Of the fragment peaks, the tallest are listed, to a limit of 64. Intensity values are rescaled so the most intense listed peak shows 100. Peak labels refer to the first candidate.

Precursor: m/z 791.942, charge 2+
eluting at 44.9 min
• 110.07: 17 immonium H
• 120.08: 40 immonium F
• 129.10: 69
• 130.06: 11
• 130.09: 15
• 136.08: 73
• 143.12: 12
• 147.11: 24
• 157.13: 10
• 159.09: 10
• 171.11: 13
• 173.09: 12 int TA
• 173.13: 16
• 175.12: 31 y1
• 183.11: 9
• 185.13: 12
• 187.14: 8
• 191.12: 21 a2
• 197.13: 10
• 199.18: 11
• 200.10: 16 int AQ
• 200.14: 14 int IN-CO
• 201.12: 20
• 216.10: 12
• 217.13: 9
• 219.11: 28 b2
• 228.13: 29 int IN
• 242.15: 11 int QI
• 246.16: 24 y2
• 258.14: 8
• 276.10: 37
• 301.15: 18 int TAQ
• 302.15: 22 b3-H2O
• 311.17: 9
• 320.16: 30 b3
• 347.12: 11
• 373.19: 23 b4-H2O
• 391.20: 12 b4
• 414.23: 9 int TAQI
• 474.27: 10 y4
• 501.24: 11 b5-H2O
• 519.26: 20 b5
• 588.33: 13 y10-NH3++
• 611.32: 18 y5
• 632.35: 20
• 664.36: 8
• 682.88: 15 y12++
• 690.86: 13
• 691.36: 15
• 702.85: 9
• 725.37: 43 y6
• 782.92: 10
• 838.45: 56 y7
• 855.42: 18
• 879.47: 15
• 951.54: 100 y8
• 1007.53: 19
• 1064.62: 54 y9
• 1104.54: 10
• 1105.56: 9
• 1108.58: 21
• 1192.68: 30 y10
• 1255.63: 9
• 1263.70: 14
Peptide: AFTAQIIINHVEAR (almost certain, 99%)
Modifications: none
Chemical formula: C71H115N21O20
Intensity explained: 55%
Backbone bonds with an ion: 11 of 13
Neutral mass: 1581.869 Da

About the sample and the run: Digest: trypsin.